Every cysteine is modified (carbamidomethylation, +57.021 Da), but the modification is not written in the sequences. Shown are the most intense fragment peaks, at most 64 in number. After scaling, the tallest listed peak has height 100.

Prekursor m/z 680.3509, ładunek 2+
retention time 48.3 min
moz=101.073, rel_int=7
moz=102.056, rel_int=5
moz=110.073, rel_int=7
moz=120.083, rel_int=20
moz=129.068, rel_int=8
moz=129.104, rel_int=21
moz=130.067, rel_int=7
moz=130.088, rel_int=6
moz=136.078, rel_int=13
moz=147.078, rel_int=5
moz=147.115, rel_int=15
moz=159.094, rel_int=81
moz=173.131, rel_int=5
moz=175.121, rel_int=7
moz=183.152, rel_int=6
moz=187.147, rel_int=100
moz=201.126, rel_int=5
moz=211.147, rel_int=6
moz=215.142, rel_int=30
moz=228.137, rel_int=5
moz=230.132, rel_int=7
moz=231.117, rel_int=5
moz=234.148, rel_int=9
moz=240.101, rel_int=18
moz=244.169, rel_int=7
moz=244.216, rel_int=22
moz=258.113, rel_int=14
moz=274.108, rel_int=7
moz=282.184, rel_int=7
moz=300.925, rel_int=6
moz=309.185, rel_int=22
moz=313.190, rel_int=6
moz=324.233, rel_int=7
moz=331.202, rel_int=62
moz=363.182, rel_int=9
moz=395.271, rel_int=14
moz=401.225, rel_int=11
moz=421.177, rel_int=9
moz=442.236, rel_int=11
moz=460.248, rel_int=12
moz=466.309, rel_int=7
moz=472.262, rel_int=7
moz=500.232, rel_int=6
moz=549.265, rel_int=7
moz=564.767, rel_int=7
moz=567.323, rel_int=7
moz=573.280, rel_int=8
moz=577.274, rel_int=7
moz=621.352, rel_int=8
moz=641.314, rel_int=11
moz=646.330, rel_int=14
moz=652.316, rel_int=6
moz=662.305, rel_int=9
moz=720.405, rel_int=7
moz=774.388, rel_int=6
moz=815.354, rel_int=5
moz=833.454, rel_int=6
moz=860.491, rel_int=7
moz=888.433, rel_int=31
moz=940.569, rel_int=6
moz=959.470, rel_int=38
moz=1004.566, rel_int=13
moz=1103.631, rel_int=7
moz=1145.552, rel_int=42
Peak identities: {"y1 +K": 147.12, "y2 +S": 234.15, "y3 +P": 331.20, "y4 +E": 460.25, "y5 +W": 646.33, "y6 +Q": 774.39, "y7 +N": 888.43, "y8 +A": 959.47, "y9 +W": 1145.55, "y9 2+": 573.28, "b2 +TL": 215.14, "b3 +W": 401.23, "b4 +A": 472.26, "y1-H2O": 129.10, "y1-NH3": 130.09, "y3-H2O": 313.19, "y4-H2O": 442.24, "y9-NH3 2+": 564.77, "a2": 187.15, "WANQ internal": 500.23, "immonium Q": 101.07, "immonium E": 102.06, "immonium W": 159.09}
What it could be:
* TLWANQWEPSK (99%)
Calculated mass: 1358.6619 Da
Precursor error: +18.6 ppm
Matched intensity: 60%
Cleavages seen: 9 of 10
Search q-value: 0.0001
Observed mass: 1358.687 Da
Order not fixed by the main ion series: T1-L2

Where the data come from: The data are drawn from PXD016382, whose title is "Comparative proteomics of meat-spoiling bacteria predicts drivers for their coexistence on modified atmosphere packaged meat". Digestion protease: trypsin. The peptide ions were fragmented by HCD; the mass spectrometer was Q Exactive HF-X.